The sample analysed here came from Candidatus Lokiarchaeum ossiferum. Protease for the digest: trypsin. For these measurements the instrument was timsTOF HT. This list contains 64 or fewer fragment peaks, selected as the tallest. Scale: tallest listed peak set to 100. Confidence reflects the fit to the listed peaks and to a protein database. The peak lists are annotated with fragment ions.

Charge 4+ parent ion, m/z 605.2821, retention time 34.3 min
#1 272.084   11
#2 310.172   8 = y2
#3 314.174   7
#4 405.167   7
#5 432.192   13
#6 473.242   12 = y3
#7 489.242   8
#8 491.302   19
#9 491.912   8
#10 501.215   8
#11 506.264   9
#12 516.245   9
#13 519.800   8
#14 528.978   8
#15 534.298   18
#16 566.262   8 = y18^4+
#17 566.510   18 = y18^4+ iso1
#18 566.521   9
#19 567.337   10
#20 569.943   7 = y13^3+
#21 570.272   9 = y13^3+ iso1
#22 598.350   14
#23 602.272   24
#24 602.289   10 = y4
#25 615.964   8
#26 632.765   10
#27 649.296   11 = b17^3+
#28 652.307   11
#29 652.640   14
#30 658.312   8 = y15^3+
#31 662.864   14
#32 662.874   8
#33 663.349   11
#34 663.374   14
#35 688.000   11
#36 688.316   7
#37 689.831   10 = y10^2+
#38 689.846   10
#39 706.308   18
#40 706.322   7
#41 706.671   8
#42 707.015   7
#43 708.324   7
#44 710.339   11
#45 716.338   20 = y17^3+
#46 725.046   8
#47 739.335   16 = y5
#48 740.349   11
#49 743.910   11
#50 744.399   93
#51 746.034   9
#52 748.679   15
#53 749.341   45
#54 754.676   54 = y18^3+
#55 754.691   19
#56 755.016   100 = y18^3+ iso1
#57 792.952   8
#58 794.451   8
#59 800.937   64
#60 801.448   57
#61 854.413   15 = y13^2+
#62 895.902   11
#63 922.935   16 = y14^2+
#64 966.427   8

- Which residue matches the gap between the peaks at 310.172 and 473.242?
  Delta = 163.070; match: tyrosine (Y) (residue mass 163.063).

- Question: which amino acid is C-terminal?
  K, lysine.

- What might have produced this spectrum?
  GVDSSQHDTIHQNFLHEYYK, 0.99